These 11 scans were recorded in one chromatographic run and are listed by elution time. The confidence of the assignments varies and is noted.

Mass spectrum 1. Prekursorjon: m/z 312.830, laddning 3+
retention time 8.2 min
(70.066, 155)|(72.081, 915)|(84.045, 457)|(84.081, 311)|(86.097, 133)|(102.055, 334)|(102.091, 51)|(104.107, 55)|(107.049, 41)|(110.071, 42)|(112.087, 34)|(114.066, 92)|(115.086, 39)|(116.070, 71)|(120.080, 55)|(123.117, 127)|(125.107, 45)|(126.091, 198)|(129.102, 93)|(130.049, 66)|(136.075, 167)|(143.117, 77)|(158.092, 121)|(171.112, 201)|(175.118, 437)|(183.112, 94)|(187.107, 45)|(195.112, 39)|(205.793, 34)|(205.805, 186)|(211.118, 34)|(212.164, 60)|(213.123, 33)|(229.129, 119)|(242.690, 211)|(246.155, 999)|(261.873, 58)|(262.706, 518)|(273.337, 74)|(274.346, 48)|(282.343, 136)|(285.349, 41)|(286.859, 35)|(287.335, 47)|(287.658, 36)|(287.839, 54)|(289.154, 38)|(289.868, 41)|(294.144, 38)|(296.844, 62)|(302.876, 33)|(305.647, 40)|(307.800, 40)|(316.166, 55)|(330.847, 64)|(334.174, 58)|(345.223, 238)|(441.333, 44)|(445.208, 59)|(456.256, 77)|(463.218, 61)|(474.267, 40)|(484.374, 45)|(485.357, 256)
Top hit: [+42.0106]-KYEEVAR, 0.85
Chemical formula: C41H65N11O14
Assigned peaks:
| m/z | ion |
|---|---|
| 72.081 | immonium V |
| 84.045 | immonium E-H2O |
| 84.081 | immonium K-NH3 |
| 102.055 | immonium E |
| 112.087 | immonium R-NH3 |
| 136.075 | immonium Y |
| 143.117 | a1 |
| 158.092 | y1-NH3 |
| 171.112 | b1 |
| 175.118 | y1 |
| 229.129 | y2-NH3 |
| 246.155 | y2 |
| 316.166 | b2-H2O |
| 334.174 | b2 |
| 345.223 | y3 |
| 445.208 | b3-H2O |
| 456.256 | y4-H2O |
| 463.218 | b3 |
| 474.267 | y4 |

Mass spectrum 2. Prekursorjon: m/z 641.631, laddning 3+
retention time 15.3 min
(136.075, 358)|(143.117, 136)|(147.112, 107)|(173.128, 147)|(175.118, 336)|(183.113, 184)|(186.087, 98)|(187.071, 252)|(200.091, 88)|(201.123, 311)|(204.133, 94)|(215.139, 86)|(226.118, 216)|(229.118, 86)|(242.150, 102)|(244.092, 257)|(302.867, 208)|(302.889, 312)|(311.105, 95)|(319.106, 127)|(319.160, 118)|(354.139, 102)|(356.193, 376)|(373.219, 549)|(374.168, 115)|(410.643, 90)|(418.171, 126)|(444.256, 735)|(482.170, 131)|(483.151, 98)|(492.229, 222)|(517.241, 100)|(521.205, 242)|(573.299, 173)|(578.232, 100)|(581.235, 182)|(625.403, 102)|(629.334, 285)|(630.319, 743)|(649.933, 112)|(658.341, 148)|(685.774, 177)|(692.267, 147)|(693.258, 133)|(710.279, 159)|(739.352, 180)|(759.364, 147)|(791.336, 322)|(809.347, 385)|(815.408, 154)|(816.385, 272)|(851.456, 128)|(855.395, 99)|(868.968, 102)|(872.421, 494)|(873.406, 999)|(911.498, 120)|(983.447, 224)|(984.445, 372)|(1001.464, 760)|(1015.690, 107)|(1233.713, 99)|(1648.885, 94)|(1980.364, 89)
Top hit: EVYM[+15.9949]GNVIQGGEGQ[+0.9840]APTR, 0.99
Chemical formula: C80H127N23O30S
Assigned peaks:
| m/z | ion |
|---|---|
| 136.075 | immonium Y |
| 175.118 | y1 |
| 186.087 | int QG |
| 187.071 | int GE |
| 201.123 | a2 |
| 229.118 | b2 |
| 242.150 | int IQ |
| 244.092 | int GGE |
| 311.105 | int YM[+15.9949] |
| 319.106 | int M[+15.9949]GN |
| 356.193 | y3-NH3 |
| 373.219 | y3 |
| 374.168 | b3-H2O |
| 444.256 | y4 |
| 482.170 | int YM[+15.9949]GN |
| 492.229 | y10-H2O++ |
| 521.205 | b4-H2O |
| 573.299 | y5 |
| 578.232 | b5-H2O |
| 630.319 | y6 |
| 692.267 | b6-H2O |
| 693.258 | b6-NH3 |
| 710.279 | b6 |
| 759.364 | y7 |
| 791.336 | b7-H2O |
| 809.347 | b7 |
| 816.385 | y8 |
| 855.395 | y9-H2O |
| 873.406 | y9 |
| 983.447 | y10-H2O |
| 984.445 | y10-NH3 |
| 1001.464 | y10 |

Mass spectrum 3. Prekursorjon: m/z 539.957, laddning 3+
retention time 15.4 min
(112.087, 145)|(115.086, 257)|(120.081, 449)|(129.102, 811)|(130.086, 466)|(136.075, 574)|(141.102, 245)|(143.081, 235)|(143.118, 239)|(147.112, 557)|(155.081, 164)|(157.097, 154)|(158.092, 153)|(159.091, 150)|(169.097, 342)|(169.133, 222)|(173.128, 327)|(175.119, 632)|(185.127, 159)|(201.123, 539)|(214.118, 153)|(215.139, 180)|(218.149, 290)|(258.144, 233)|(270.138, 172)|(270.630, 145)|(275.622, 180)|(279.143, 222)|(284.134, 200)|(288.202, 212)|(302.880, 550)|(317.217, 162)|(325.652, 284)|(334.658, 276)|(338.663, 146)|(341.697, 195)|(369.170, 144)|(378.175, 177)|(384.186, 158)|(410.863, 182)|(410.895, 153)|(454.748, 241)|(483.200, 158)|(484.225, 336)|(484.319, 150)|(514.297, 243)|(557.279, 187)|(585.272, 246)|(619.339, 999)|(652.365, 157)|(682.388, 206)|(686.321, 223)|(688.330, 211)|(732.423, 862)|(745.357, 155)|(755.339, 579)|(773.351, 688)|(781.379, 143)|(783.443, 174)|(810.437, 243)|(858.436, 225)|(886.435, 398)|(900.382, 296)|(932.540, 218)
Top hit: [+42.0106]-RGNNTTSLLSQSVAK, 0.75
Assigned peaks:
| m/z | ion |
|---|---|
| 112.087 | immonium R-NH3 |
| 129.102 | y1-H2O |
| 130.086 | y1-NH3 |
| 147.112 | y1 |
| 201.123 | y2-NH3 |
| 218.149 | y2 |
| 258.144 | y5-NH3++ |
| 284.134 | b5-H2O++ |
| 317.217 | y3 |
| 334.658 | b6-H2O++ |
| 378.175 | b7-H2O++ |
| 484.225 | b4 |
| 514.297 | y5-H2O |
| 557.279 | a5 |
| 585.272 | b5 |
| 619.339 | y6 |
| 686.321 | b6 |
| 732.423 | y7 |
| 745.357 | a7 |
| 755.339 | b7-H2O |
| 773.351 | b7 |
| 858.436 | a8 |
| 886.435 | b8 |
| 932.540 | y9 |

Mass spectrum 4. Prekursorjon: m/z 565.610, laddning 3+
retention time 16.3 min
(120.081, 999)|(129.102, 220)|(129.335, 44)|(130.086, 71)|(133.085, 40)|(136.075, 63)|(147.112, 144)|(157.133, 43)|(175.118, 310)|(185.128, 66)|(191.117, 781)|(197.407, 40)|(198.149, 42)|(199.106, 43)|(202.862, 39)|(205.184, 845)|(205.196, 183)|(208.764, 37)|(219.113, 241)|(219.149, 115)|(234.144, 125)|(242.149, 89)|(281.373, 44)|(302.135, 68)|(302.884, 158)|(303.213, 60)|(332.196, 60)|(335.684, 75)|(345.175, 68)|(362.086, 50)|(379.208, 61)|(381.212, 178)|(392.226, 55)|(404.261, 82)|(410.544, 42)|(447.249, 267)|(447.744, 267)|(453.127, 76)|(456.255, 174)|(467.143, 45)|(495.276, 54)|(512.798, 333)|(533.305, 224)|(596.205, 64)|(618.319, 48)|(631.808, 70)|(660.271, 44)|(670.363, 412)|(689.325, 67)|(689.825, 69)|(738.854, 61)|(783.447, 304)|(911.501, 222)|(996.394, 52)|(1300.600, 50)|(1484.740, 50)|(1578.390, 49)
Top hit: AFVDSC[+47.9847]LQLHETKR, 0.85
Chemical formula: C71H115N21O25S
Assigned peaks:
| m/z | ion |
|---|---|
| 120.081 | immonium F |
| 175.118 | y1 |
| 191.117 | a2 |
| 219.113 | b2 |
| 242.149 | int LQ |
| 302.135 | int VDS |
| 303.213 | y2 |
| 335.684 | y5++ |
| 379.208 | int QLH |
| 392.226 | y6++ |
| 404.261 | y3 |
| 447.249 | y7-H2O++ |
| 447.744 | y7-NH3++ |
| 453.127 | int VDSC[+47.9847] |
| 456.255 | y7++ |
| 467.143 | int DSC[+47.9847]L |
| 512.798 | y8++ |
| 533.305 | y4 |
| 631.808 | y10++ |
| 670.363 | y5 |
| 689.325 | y11++ |
| 689.825 | y11++ iso1 |
| 738.854 | y12++ |
| 783.447 | y6 |
| 911.501 | y7 |

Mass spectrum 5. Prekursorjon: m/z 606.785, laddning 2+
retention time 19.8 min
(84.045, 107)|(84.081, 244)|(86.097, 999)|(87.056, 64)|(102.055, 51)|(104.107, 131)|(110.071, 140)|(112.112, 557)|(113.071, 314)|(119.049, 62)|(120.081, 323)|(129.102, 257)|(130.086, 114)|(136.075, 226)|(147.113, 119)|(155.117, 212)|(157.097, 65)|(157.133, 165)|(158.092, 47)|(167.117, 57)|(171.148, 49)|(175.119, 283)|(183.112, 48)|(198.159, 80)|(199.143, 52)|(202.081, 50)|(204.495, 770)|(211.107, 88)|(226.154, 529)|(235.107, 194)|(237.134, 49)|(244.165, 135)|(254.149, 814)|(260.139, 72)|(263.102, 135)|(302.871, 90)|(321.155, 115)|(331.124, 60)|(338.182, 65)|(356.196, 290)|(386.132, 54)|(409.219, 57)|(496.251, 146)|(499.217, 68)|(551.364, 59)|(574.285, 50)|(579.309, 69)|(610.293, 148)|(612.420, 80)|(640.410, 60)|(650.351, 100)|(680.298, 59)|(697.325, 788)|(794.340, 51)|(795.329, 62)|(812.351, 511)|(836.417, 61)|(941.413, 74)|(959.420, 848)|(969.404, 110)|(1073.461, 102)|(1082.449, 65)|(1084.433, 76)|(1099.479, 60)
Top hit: [+26.0157]-INFDSNSAYR, 0.60
Assigned peaks:
| m/z | ion |
|---|---|
| 86.097 | immonium L/I |
| 87.056 | immonium N |
| 112.112 | a1 |
| 120.081 | immonium F |
| 136.075 | immonium Y |
| 158.092 | y1-NH3 |
| 175.119 | y1 |
| 202.081 | int SN |
| 226.154 | a2 |
| 235.107 | int AY |
| 254.149 | b2 |
| 263.102 | int FD |
| 321.155 | y2-NH3 |
| 338.182 | y2 |
| 409.219 | y3 |
| 496.251 | y4 |
| 499.217 | b4-NH3 |
| 610.293 | y5 |
| 680.298 | y6-NH3 |
| 697.325 | y6 |
| 794.340 | y7-H2O |
| 795.329 | y7-NH3 |
| 812.351 | y7 |
| 941.413 | y8-H2O |
| 959.420 | y8 |
| 1073.461 | y9 |

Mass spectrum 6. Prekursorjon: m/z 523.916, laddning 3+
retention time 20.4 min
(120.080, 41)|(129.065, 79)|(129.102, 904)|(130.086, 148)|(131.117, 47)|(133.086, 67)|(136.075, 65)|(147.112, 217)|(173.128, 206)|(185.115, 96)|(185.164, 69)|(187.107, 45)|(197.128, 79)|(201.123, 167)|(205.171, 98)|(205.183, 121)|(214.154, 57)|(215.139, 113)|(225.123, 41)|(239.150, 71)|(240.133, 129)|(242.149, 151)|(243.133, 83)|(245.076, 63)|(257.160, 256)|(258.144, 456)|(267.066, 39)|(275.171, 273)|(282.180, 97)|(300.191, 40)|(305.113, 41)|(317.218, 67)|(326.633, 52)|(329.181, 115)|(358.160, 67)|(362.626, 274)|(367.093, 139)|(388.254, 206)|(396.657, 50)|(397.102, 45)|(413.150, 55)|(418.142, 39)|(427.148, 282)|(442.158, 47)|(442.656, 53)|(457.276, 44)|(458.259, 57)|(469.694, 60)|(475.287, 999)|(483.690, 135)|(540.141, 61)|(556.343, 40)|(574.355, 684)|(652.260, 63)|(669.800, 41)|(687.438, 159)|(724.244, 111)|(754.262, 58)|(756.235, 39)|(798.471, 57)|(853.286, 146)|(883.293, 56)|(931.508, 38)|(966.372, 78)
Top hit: SKQLEDELVSLQK with an iron(III) ion in place of three protons (+52.911 Da) (unlocalised), 0.90
Assigned peaks:
| m/z | ion |
|---|---|
| 129.102 | y1-H2O |
| 130.086 | y1-NH3 |
| 147.112 | y1 |
| 173.128 | int SL-CO |
| 187.107 | int VS |
| 201.123 | int SL |
| 214.154 | int QL-CO |
| 215.139 | int EL-CO |
| 225.123 | int EL-H2O |
| 242.149 | int QL |
| 243.133 | int EL |
| 245.076 | int DE |
| 257.160 | y2-H2O |
| 258.144 | y2-NH3 |
| 275.171 | y2 |
| 282.180 | int LVS-H2O |
| 300.191 | int LVS |
| 329.181 | int SLQ |
| 358.160 | int DEL |
| 388.254 | y3 |
| 457.276 | b4 |
| 458.259 | y4-NH3 |
| 475.287 | y4 |
| 556.343 | y5-H2O |
| 574.355 | y5 |
| 687.438 | y6 |
| 754.262 | b6 |
| 798.471 | y7-H2O |
| 883.293 | b7 |
| 931.508 | y8 |

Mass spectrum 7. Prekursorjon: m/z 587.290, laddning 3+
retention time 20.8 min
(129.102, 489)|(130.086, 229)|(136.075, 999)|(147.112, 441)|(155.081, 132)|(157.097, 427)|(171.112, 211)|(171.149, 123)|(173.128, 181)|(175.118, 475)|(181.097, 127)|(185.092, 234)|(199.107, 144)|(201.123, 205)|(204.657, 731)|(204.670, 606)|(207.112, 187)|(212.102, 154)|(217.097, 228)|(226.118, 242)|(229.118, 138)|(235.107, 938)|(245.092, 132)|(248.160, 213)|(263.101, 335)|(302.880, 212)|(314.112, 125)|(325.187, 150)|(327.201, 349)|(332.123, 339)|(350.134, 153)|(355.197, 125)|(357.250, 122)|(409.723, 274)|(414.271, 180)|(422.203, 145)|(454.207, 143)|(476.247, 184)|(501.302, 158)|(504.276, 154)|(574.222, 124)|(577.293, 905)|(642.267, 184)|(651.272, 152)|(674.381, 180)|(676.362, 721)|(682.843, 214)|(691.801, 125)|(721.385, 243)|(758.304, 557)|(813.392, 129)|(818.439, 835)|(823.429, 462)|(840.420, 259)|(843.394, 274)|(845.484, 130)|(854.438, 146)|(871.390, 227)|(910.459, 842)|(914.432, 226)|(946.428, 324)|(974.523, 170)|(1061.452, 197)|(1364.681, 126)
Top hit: SPPNPENIAPGYSGPLK with a sodium ion in place of a proton (+21.982 Da); the site is not settled, 0.90
Assigned peaks:
| m/z | ion |
|---|---|
| 129.102 | y1-H2O |
| 130.086 | y1-NH3 |
| 136.075 | immonium Y |
| 147.112 | y1 |
| 157.097 | a2 |
| 185.092 | b2 |
| 226.118 | int APG |
| 355.197 | int SGPL |
| 357.250 | y3 |
| 409.723 | y8++ |
| 414.271 | y4 |
| 501.302 | y5 |
| 574.222 | int PNPE[+21.9819]N |
| 682.843 | y13++ |
| 721.385 | y7 |
| 758.304 | b7 |
| 818.439 | y8 |
| 843.394 | a8 |
| 871.390 | b8 |
| 1364.681 | y13 |

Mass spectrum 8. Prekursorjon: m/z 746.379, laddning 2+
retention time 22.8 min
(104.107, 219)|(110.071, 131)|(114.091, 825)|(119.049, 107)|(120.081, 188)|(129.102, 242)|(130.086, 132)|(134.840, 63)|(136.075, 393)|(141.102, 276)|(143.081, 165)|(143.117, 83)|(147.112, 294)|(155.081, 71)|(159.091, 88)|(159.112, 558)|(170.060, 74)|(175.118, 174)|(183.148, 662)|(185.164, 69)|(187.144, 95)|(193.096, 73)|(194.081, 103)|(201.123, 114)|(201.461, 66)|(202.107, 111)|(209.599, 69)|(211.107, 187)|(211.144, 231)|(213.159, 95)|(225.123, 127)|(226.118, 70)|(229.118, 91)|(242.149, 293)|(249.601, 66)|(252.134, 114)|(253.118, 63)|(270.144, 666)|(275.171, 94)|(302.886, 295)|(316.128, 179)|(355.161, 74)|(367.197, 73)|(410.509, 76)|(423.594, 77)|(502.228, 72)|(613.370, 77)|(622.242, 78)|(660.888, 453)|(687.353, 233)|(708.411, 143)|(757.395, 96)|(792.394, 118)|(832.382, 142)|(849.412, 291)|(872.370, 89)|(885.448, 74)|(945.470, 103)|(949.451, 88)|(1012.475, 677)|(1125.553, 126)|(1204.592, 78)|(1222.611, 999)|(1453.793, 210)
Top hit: [+42.0106]-VQPIYGGTNEIMK, 0.70
Assigned peaks:
| m/z | ion |
|---|---|
| 114.091 | a1 |
| 129.102 | y1-H2O |
| 130.086 | y1-NH3 |
| 136.075 | immonium Y |
| 147.112 | y1 |
| 183.148 | int PI-CO |
| 211.144 | int PI |
| 226.118 | int QP |
| 242.149 | a2 |
| 252.134 | b2-H2O |
| 253.118 | b2-NH3 |
| 270.144 | b2 |
| 367.197 | b3 |
| 792.394 | y7 |
| 832.382 | y8-NH3 |
| 849.412 | y8 |
| 1012.475 | y9 |
| 1125.553 | y10 |
| 1204.592 | y11-H2O |
| 1222.611 | y11 |

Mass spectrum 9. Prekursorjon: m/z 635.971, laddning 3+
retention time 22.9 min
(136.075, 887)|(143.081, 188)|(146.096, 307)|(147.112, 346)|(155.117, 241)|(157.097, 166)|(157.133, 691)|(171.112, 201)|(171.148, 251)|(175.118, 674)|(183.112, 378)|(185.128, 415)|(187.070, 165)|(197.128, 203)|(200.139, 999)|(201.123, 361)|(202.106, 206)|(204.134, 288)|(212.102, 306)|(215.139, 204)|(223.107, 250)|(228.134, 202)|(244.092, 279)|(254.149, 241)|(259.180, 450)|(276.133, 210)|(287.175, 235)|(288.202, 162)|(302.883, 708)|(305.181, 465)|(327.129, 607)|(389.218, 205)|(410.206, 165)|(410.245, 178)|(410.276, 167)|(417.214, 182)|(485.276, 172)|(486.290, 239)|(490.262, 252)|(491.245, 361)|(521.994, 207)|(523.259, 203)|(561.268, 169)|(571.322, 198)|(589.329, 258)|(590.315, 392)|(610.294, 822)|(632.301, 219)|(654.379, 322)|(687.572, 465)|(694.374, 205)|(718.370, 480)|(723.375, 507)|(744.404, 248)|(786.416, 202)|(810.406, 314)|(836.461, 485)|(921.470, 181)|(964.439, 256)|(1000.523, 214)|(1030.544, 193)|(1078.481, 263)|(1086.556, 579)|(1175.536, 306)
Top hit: AAVDAGFVPNDMQVGQ[+0.9840]TGK, 0.80; else AAVDAGFVPNDMQ[+0.9840]VGQTGK, 0.20
Assigned peaks, taking the likeliest candidate:
| m/z | ion |
|---|---|
| 143.081 | b2 |
| 147.112 | y1 |
| 204.134 | y2 |
| 244.092 | int DAG |
| 276.133 | int AGF |
| 305.181 | y3 |
| 327.129 | int PND |
| 410.206 | b5-H2O |
| 491.245 | y5 |
| 590.315 | y6 |
| 632.301 | b7 |
| 718.370 | y7 |
| 810.406 | b9-H2O |
| 964.439 | y9 |
| 1078.481 | y10 |
| 1175.536 | y11 |

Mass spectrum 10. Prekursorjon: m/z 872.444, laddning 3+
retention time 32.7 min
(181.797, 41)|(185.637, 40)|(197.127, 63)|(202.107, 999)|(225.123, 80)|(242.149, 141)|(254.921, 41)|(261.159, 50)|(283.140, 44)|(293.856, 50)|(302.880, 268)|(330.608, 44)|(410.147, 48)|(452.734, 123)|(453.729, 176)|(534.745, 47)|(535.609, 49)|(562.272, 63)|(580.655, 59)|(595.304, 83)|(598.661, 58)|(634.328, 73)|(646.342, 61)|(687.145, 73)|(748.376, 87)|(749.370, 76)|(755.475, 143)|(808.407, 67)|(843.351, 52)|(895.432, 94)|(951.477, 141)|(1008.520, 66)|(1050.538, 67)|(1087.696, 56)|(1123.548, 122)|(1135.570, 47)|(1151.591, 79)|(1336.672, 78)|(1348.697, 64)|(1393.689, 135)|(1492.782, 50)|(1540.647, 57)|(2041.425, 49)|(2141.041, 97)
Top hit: LHGGTPANFLDVGGGATVQ[+0.9840]QVTEAFK, 0.50; else LHGGTPANFLDVGGGATVQQ[+0.9840]VTEAFK, 0.40
Assigned peaks, taking the likeliest candidate:
| m/z | ion |
|---|---|
| 283.140 | int PAN |
| 562.272 | b11++ |
| 595.304 | y5 |
| 634.328 | b7 |
| 748.376 | b8 |
| 895.432 | b9 |
| 951.477 | y8 |
| 1008.520 | b10 |
| 1050.538 | y9 |
| 1123.548 | b11 |
| 1151.591 | y10 |
| 1336.672 | b14 |
| 1393.689 | b15 |
| 1492.782 | y15 |

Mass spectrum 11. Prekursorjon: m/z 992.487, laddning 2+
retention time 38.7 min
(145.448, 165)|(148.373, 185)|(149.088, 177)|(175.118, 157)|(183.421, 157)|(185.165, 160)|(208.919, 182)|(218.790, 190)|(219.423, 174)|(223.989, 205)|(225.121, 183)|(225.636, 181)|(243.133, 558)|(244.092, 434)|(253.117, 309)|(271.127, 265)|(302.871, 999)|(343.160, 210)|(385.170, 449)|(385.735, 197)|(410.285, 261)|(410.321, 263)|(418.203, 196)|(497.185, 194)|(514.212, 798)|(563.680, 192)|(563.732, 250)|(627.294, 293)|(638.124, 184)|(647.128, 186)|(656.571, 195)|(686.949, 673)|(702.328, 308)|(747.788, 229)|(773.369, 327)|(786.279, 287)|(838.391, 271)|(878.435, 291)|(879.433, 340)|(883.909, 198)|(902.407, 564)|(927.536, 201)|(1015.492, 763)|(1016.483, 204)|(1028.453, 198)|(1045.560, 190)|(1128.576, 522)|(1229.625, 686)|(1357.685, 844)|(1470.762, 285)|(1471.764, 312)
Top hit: [+42.0106]-DLNELQTLIEAHFENR, 0.50
Assigned peaks:
| m/z | ion |
|---|---|
| 175.118 | y1 |
| 243.133 | a2 |
| 244.092 | int NE |
| 253.117 | b2-H2O |
| 271.127 | b2 |
| 385.170 | b3 |
| 418.203 | y3 |
| 497.185 | b4-NH3 |
| 514.212 | b4 |
| 627.294 | b5 |
| 702.328 | y5 |
| 773.369 | y6 |
| 838.391 | b7-H2O |
| 902.407 | y7 |
| 1015.492 | y8 |
| 1128.576 | y9 |
| 1229.625 | y10 |
| 1357.685 | y11 |
| 1470.762 | y12 |
| 1471.764 | y12 iso1 |

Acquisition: Source organism: Mus musculus. Sample conditions: treatment: anti-MCCA antibody pull-down. The digest was prepared with trypsin. Note that the data were acquired on Q Exactive with HCD fragmentation.